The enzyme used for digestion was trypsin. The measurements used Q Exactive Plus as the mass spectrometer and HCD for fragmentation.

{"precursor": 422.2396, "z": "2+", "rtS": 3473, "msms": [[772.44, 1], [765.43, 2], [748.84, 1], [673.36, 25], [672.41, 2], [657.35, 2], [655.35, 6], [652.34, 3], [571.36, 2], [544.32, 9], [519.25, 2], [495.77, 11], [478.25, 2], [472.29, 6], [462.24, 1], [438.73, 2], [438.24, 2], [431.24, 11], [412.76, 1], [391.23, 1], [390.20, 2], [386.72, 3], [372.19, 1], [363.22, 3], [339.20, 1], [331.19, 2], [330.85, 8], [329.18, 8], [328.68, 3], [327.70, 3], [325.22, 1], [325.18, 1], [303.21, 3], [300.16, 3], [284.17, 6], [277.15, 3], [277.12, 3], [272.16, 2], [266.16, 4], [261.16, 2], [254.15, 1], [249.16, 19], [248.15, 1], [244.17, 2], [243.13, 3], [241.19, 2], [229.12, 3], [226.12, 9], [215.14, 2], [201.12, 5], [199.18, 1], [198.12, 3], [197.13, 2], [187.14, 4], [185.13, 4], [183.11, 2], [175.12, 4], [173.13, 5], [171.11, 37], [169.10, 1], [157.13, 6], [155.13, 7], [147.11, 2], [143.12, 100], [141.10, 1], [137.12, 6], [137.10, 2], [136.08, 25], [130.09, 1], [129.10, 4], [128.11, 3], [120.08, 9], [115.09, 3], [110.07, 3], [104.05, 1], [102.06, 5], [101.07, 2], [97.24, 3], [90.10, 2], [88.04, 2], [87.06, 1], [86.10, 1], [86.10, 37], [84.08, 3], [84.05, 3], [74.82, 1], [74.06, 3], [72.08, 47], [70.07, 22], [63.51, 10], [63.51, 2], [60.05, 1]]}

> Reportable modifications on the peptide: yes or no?
Yes; a heavy SILAC label on K7.

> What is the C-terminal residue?
Lysine (K).

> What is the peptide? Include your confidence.
* AVELFEK[+8.0142] | very high, 99%

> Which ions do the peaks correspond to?
| m/z | ion |
|---|---|
| 72.08 | immonium V |
| 84.05 | immonium E-H2O |
| 86.10 | immonium L/I |
| 102.06 | immonium E |
| 120.08 | immonium F |
| 137.12 | y1-H2O |
| 143.12 | a2 |
| 155.13 | y1 |
| 171.11 | b2 |
| 201.12 | internal-VE-CO |
| 215.14 | internal-EL-CO |
| 229.12 | internal-VE |
| 243.13 | internal-EL |
| 261.16 | internal-LF |
| 266.16 | y2-H2O |
| 272.16 | a3 |
| 277.12 | internal-FE |
| 284.17 | y2 |
| 300.16 | b3 |
| 328.68 | y5-NH3^2 |
| 372.19 | internal-ELF-H2O |
| 386.72 | y6^2 |
| 390.20 | internal-ELF |
| 431.24 | y3 |
| 519.25 | internal-ELFE |
| 544.32 | y4 |
| 655.35 | y5-H2O |
| 673.36 | y5 |
| 772.44 | y6 |

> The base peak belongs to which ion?
m/z 143.12 = a2; the first 2 residues (AV), charge 1+, minus CO.

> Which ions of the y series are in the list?
y1, y2, y3, y4, y5 and y6.